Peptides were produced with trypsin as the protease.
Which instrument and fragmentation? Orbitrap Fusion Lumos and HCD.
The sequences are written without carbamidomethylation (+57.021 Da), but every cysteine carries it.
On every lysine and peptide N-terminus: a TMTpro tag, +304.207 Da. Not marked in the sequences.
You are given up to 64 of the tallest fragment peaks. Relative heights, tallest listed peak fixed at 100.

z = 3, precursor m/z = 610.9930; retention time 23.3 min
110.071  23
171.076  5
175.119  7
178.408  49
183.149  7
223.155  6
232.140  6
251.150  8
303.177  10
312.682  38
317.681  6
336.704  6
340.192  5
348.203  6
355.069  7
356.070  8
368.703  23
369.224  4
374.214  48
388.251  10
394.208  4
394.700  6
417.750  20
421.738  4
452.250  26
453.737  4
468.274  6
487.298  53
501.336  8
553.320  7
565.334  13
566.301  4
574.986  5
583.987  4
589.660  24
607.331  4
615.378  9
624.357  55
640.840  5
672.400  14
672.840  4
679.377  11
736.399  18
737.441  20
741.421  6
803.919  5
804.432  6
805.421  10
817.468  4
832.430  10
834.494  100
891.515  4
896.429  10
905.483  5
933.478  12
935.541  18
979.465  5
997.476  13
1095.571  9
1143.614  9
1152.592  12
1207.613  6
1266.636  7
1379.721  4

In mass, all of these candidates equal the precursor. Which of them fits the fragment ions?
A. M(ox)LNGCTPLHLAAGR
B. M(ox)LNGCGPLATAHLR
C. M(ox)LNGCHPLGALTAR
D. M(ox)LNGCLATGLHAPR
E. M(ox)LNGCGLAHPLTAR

Best fit: A
Matched b and y fragment ions: 25 for A, 12 for B, 12 for C, 12 for D and 12 for E.

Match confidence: very high
Fragment assignments: 110.071 (Imm-H); 175.119 (y1); 223.155 (LH-CO internal); 232.140 (y2); 251.150 (LH internal); 303.177 (y3); 312.682 (y6++); 348.203 (PLH internal); 369.224 (y7++); 374.214 (y4); 417.750 (y8++); 452.250 (b1); 468.274 (y9++); 487.298 (y5); 501.336 (b2-CH4SO); 565.334 (b2); 589.660 (precursor-CH4SO+++); 607.331 (y6-NH3); 615.378 (b3-CH4SO); 624.357 (y6); 672.400 (b4-CH4SO); 672.840 (b9++); 679.377 (b3); 736.399 (b4); 737.441 (y7); 817.468 (y8-NH3); 832.430 (b5-CH4SO); 834.494 (y8); 896.429 (b5); 933.478 (b6-CH4SO); 935.541 (y9); 979.465 (b6-H2O); 997.476 (b6); 1095.571 (y10); 1143.614 (b8-CH4SO); 1152.592 (y11); 1207.613 (b8); 1266.636 (y12); 1379.721 (y13)